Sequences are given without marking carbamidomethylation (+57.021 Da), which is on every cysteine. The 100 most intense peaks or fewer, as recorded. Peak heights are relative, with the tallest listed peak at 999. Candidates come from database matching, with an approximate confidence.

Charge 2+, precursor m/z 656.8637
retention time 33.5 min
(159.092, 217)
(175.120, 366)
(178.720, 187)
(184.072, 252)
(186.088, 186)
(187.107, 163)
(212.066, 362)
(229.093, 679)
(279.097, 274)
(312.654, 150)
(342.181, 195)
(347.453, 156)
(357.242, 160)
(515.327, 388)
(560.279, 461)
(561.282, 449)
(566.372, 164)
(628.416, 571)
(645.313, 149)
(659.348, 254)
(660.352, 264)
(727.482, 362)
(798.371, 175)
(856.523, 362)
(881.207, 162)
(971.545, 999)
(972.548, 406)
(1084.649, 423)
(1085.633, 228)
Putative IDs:
* NNLDEVIIINR, 0.99
Modifications: none
Molecular formula: C56H97N17O19
Calculated monoisotopic mass: 1311.7147 Da
Mass error: -1.4 ppm
Matched intensity: 56%
Backbone bonds with an ion: 7 of 10
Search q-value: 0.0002
Observed mass: 1311.713 Da
Order taken from the database: I8-N10
Fragment assignments:
mz,ion
175.120,y1
212.066,b2-NH3
229.093,b2
342.181,b3
515.327,y4
628.416,y5
727.482,y6
856.523,y7
971.545,y8
972.548,y8 iso1
1084.649,y9

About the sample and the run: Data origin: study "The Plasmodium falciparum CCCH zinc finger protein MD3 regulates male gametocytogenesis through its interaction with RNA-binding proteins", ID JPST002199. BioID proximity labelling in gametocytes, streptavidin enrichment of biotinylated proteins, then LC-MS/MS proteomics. Recorded for this sample: organism: Plasmodium falciparum. The digest was prepared with trypsin. Peptides were fragmented with HCD.